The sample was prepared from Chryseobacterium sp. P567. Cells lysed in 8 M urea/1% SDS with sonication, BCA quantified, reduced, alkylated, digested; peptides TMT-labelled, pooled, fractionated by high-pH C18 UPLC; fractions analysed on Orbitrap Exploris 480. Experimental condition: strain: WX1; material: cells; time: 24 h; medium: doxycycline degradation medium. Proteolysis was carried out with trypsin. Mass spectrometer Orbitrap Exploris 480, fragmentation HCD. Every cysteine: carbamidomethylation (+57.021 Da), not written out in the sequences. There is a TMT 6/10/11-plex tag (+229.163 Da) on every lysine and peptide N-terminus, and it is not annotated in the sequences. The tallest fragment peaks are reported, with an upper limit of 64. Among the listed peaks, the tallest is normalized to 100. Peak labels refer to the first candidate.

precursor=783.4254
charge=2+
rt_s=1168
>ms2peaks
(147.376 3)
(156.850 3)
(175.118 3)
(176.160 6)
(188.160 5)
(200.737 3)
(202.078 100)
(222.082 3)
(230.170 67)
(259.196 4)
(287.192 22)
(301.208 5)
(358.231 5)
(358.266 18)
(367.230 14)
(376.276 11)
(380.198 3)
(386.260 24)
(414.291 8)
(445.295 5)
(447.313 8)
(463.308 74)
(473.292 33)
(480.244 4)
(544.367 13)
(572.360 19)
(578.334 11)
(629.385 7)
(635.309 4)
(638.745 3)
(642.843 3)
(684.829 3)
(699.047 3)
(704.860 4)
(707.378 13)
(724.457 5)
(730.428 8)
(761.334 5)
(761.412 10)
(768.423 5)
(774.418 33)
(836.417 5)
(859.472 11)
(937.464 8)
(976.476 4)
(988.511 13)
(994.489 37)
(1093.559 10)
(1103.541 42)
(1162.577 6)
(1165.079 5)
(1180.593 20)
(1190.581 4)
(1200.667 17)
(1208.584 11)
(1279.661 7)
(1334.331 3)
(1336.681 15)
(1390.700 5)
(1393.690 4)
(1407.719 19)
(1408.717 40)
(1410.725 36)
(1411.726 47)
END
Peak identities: {"whole tag": 230.170, "a1": 259.196, "b1": 287.192, "a2": 358.266, "y1": 376.276, "b2": 386.260, "a3": 445.295, "y2": 463.308, "b3": 473.292, "a4": 544.367, "b4": 572.360, "y3": 578.334, "b5": 629.385, "y4": 707.378, "b6": 730.428, "p-H2O(2+)": 774.418, "y5": 836.417, "b7": 859.472, "y6": 937.464, "y7-H2O": 976.476, "b8": 988.511, "y7": 994.489, "y8": 1093.559, "b9": 1103.541, "y9-H2O": 1162.577, "y9": 1180.593, "b10": 1190.581, "y10": 1279.661}
First choice: GVSVGTEEDSK - very high, 99%
Modifications: only the fixed ones
Formula: C60[13C]8H114N14[15N]2O25
Monoisotopic mass: 1564.8350 Da
Error: +0.8 ppm
Matched intensity: 56%
Bond coverage: 10 of 10
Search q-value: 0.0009
Specificity: one end was not made by the enzyme
Stretches of unproven order: none